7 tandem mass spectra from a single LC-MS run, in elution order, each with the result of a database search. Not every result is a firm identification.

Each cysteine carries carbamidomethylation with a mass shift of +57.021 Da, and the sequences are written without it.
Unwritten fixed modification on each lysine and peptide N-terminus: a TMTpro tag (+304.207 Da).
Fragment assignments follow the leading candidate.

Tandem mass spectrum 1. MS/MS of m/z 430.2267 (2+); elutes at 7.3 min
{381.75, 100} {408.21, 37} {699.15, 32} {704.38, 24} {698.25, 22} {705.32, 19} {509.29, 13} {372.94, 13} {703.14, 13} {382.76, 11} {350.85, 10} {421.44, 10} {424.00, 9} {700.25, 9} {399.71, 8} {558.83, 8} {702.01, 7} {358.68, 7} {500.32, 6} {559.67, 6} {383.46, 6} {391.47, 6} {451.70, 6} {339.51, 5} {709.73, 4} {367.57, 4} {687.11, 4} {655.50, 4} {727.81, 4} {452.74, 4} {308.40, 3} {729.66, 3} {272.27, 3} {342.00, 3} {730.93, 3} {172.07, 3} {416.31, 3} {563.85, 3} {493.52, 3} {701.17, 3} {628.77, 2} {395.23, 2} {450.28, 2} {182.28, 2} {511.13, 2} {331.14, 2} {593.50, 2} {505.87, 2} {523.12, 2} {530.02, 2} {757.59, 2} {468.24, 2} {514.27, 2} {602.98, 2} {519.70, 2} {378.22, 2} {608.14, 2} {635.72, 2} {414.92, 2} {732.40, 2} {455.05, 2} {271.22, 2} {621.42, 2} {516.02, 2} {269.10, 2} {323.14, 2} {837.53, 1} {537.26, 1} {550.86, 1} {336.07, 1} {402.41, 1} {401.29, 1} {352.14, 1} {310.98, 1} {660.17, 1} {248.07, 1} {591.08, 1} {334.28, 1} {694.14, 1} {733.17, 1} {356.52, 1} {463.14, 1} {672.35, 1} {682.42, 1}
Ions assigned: no ion series assigned
Likeliest peptide: unassigned

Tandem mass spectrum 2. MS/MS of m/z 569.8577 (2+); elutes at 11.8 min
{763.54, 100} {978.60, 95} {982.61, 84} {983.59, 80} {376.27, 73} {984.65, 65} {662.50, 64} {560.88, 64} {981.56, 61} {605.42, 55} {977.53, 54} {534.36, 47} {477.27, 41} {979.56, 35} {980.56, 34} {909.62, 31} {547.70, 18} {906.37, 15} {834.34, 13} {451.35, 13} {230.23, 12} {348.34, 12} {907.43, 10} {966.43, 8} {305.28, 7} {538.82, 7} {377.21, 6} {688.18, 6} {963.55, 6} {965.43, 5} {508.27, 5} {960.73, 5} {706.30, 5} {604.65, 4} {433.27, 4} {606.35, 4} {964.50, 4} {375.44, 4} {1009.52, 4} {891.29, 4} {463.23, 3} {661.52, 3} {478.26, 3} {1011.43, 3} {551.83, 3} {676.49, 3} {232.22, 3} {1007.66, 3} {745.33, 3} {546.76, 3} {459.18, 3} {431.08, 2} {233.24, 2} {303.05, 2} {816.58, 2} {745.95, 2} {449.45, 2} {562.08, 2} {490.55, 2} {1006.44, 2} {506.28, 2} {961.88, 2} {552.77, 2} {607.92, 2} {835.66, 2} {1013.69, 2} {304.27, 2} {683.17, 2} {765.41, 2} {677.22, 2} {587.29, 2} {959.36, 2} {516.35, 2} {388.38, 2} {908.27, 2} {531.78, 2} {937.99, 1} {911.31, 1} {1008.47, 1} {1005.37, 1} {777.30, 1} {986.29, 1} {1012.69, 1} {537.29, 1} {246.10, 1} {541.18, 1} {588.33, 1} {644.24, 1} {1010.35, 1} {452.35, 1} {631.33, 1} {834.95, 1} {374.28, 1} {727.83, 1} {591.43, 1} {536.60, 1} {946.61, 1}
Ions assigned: no ion series assigned
Likeliest peptide: no confident match

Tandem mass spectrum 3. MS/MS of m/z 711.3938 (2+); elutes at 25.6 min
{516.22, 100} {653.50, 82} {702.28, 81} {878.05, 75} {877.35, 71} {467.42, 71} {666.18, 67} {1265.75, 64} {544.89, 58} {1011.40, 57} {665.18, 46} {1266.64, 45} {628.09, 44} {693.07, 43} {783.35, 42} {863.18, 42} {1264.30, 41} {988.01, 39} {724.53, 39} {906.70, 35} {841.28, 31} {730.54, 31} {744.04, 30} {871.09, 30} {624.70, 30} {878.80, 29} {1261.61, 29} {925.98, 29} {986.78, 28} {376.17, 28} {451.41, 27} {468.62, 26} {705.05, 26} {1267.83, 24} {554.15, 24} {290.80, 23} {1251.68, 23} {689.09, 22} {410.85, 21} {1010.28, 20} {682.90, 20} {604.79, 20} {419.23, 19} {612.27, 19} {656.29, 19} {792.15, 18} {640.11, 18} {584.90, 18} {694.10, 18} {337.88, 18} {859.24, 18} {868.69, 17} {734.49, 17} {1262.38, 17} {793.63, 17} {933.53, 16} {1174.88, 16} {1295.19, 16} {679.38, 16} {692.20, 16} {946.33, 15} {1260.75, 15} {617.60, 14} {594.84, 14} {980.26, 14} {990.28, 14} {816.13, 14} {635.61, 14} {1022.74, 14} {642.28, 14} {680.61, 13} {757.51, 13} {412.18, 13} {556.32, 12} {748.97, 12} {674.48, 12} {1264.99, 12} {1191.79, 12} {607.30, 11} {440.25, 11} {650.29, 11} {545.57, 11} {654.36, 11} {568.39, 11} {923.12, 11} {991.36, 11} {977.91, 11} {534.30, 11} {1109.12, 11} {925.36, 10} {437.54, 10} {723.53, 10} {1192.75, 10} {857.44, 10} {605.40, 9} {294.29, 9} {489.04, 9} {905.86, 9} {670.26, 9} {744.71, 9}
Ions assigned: no ion series assigned
Likeliest peptide: unknown

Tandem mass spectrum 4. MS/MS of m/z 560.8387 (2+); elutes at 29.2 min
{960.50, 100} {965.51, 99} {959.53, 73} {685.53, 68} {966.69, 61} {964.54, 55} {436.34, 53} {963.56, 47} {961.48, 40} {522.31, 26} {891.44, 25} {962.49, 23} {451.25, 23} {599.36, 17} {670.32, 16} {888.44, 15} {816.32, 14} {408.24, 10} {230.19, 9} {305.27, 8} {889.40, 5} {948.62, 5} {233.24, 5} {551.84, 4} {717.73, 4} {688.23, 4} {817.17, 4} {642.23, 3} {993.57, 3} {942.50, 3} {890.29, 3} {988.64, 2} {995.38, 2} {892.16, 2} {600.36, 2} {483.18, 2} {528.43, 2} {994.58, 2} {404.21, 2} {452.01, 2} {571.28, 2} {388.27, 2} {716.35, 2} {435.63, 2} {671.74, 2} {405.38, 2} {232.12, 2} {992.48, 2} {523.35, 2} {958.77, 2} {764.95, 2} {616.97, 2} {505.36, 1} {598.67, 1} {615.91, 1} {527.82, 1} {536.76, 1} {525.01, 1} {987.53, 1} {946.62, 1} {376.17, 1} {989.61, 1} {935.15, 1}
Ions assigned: no ion series assigned
Likeliest peptide: none found

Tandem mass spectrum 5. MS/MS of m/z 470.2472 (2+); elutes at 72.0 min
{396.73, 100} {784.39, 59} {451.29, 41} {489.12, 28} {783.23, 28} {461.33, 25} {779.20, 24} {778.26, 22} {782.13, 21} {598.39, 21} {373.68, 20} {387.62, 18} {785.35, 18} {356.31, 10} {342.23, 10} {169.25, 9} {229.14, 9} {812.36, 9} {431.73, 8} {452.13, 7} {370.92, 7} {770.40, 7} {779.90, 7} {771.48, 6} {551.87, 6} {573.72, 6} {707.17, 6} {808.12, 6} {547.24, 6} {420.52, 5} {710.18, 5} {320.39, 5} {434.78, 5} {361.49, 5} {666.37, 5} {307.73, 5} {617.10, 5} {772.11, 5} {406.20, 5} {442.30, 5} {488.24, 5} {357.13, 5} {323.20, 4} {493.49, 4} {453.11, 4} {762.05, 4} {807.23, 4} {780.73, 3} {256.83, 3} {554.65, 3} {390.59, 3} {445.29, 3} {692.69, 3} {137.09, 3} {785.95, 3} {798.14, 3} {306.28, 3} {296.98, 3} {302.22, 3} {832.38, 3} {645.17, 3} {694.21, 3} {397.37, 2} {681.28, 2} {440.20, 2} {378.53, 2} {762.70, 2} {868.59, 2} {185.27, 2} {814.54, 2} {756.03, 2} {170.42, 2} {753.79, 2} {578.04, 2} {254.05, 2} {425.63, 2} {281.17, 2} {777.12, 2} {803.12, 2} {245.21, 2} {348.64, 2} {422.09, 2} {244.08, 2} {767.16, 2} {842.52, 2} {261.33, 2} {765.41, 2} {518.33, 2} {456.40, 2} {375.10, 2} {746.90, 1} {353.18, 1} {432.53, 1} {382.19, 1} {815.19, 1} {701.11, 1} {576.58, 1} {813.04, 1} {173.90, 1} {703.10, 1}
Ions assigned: no ion series assigned
Likeliest peptide: not identified

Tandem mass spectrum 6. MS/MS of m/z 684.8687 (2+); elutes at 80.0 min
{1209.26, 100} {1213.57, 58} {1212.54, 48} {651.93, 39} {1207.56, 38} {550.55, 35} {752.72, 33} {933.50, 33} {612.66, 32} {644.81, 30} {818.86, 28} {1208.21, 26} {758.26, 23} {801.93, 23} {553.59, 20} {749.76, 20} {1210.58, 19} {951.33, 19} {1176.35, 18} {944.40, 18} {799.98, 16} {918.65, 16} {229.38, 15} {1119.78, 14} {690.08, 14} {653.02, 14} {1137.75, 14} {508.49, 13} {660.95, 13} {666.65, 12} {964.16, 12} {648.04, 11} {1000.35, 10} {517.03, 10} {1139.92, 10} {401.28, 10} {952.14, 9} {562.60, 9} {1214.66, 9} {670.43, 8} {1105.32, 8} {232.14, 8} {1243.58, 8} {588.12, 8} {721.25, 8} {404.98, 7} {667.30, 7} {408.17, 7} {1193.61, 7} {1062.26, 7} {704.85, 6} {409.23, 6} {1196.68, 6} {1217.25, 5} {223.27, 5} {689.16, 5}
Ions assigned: 933.50 y9, 951.33 b6, 1137.75 b8, 952.14 b6 M+1, 232.14 y2, 721.25 b4, 408.17 a1
Likeliest peptide: MDGLMVVSGR
Assignment confidence: 70%

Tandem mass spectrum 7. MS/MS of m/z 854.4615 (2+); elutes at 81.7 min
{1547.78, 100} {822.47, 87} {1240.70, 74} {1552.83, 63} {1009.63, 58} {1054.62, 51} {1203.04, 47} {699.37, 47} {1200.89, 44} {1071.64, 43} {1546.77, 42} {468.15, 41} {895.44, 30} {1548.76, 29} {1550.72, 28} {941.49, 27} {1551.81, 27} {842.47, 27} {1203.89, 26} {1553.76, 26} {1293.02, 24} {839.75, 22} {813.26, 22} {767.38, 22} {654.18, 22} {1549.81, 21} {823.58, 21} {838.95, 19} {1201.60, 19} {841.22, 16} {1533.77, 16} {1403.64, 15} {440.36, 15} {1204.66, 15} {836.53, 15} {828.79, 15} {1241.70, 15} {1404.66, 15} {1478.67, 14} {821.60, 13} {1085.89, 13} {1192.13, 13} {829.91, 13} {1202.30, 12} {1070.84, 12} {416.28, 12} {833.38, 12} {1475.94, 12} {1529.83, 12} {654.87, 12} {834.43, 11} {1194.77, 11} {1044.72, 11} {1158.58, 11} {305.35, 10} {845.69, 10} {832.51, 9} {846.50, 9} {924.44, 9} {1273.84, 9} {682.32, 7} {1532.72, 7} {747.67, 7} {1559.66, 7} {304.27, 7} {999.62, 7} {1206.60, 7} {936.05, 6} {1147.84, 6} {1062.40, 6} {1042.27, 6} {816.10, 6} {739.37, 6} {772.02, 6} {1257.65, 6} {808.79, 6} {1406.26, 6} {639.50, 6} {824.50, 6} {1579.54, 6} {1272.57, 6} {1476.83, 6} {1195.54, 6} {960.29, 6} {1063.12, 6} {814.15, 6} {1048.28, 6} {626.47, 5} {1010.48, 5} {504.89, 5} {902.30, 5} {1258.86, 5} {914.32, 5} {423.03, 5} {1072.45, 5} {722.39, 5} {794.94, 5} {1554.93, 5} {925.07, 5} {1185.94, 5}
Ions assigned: no ion series assigned
Likeliest peptide: no reliable match

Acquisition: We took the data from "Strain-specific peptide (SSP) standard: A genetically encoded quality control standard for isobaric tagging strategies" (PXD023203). Species sampled: Mus musculus. Sample conditions: material: liver; mixed channels: liver from 8 mouse strains (129S1/SvImJ, A/J, C57BL/6J, CAST/EiJ, NOD/ShiLtJ, NZO/HlLtJ, PWK/PhJ, WSB/EiJ). The peptides result from digestion with trypsin. Spectra were acquired by CID fragmentation; the instrument was Orbitrap Eclipse. Fragment m/z values are accurate only to about 0.5.